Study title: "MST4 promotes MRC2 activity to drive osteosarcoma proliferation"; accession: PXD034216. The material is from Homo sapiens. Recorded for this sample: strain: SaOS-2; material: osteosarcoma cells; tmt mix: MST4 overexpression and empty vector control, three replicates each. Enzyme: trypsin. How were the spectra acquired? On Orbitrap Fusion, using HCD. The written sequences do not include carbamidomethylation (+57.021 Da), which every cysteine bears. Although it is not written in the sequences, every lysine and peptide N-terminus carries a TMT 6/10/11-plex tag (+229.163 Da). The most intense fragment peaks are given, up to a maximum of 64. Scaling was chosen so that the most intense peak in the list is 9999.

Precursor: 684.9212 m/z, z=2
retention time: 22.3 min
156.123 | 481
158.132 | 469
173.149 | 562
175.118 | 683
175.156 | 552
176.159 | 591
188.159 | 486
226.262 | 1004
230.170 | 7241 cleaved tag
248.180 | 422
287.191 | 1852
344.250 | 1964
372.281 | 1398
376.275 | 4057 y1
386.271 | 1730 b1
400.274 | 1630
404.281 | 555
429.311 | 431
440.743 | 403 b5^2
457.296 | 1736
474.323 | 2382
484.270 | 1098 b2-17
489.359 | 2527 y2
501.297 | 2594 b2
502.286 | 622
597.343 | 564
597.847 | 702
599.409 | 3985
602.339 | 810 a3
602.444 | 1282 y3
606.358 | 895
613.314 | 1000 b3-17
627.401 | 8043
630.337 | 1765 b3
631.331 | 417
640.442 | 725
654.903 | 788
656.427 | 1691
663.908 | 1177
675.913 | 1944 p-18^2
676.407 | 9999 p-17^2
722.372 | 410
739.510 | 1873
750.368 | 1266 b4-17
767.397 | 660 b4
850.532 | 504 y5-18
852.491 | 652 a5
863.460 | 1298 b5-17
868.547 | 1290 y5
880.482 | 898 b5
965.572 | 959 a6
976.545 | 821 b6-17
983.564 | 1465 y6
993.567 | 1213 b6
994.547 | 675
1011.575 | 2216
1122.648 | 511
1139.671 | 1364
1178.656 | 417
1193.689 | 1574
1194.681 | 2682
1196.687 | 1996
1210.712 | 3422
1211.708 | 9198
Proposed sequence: RDEHLLK
Assignment confidence: 0.99
Mods: only the fixed ones
Molecular formula: C55[13C]8H107N15[15N]2O16
Mass error: -0.9 ppm
Intensity explained: 43%
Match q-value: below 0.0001
Measured neutral mass: 1367.828 Da